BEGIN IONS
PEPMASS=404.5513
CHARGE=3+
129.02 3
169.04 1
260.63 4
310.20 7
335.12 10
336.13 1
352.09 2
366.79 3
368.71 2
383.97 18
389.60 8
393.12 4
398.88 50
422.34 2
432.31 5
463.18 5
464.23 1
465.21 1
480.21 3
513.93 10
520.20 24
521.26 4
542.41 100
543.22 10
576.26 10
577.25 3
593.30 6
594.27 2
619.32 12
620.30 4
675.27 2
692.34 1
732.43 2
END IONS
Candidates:
#1 KGYMIVK(cam)C(cam)R, 90%
PTMs: carbamidomethylation on K7 and carbamidomethylation on C8
Calculated monoisotopic mass: 1210.6315 Da
Precursor error: +0.5 ppm
Intensity explained: 83%
Bonds covered: 7 of 8
Interpreted peaks: 542.41 [y8^2], 398.88 [p-H2O^3], 520.20 [y3], 619.32 [y4], 513.93 [y7^2], 576.26 [b5-NH3], 335.12 [y2], 310.20 [y4^2], 593.30 [b5], 432.31 [y6^2], 463.18 [b4-NH3], 521.26 [y3 M+1], 620.30 [y4 M+1], 260.63 [y3^2], 366.79 [y5^2], 480.21 [b4], 577.25 [b5-NH3 M+1], 732.43 [y5], 594.27 [b5 M+1], 692.34 [b6], 464.23 [b4-NH3 M+1]

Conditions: Sampled organism(s): Homo sapiens. The study searches for cellular proteins that bind the interferon-induced antiviral protein MX2 in human 293T cells. Tagged MX2, MX1, the MX2 R11-13A mutant, GFP or GFP fused to the MX2 amino-terminal domain, or empty vector were over-expressed in cells labelled by 3-plex SILAC, affinity purified, pooled and compared by binding protein ratios. Sample details: strain: 293T; material: cell lysate; extract: streptavidin affinity purification. The proteins underwent trypsin digestion. The measurements were made on LTQ Orbitrap Velos. Fragment masses are of low resolution, good to about 0.5 m/z.